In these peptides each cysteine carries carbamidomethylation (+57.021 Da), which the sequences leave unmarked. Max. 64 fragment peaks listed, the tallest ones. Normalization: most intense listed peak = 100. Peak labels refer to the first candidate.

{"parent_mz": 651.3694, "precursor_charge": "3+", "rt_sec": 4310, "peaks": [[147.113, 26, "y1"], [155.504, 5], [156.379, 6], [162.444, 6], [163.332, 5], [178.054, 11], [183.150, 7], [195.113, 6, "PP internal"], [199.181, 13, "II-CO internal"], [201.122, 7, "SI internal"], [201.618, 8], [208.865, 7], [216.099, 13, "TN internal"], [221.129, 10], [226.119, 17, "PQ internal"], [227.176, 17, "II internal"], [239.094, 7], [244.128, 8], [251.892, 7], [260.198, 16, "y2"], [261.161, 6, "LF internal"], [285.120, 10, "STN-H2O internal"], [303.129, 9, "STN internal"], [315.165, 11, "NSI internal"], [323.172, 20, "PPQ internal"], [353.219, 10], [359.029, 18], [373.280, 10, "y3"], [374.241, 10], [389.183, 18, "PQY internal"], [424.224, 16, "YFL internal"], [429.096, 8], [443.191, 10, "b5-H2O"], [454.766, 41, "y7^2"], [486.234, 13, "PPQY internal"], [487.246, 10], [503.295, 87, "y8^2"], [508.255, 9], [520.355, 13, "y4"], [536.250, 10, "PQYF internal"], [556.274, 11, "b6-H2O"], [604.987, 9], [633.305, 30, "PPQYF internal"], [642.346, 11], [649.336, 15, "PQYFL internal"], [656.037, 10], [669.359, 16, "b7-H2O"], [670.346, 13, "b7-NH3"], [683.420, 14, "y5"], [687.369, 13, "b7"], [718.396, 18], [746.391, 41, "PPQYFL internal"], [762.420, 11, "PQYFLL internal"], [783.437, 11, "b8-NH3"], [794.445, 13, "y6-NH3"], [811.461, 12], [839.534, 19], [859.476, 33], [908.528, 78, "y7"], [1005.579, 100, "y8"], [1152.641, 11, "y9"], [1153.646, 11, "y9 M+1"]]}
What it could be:
1. ASTNSIILFPPQYFLLK - near certain, 99%
Modifications: none
Molecular formula: C95H146N20O24
Precursor mass error: +2.3 ppm
Share of listed intensity explained: 75%
Bond coverage: 9 of 16
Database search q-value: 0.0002
Neutral mass: 1951.086 Da

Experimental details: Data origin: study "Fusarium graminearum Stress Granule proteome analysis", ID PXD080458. The material is from Fusarium graminearum. The sample: extract: stress granule-enriched fraction. The protease here was trypsin. What were the spectra measured on? Q Exactive.